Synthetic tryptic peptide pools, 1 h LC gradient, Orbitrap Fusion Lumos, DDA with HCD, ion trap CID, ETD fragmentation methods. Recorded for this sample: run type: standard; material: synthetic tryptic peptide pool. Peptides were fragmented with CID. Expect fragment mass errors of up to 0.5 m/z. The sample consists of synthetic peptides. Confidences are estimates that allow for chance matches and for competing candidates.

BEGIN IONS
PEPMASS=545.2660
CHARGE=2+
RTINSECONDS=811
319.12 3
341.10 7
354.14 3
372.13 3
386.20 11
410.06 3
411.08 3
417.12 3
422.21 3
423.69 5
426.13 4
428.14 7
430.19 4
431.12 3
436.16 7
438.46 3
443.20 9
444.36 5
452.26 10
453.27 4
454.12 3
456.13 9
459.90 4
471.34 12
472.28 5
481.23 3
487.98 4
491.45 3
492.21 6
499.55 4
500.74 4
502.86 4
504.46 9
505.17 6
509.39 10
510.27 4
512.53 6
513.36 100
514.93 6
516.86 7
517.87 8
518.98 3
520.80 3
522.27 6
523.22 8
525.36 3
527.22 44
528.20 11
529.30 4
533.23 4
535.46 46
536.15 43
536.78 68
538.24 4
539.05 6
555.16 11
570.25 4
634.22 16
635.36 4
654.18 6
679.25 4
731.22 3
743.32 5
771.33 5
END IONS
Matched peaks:
* 436.16 = y_3
* 634.22 = y_5
* 771.33 = y_6
* 386.20 = y_6²⁺
* 443.20 = y_7²⁺
* 319.12 = b_3
* 456.13 = b_4
* 555.16 = b_5
* 654.18 = b_6
* 536.15 = precursor-H2O²⁺
* 635.36 = y_5 13C
Proposed peptide: FGNHVVM[+15.9949]NR (almost certain)
Mods: oxidation on M7 | Molecular formula: C46H72N16O13S | Theoretical neutral mass: 1088.5185 Da | Precursor error: -1.0 ppm | Intensity explained: 19% | Order not fixed by the main ion series: F1-G2, M7-R9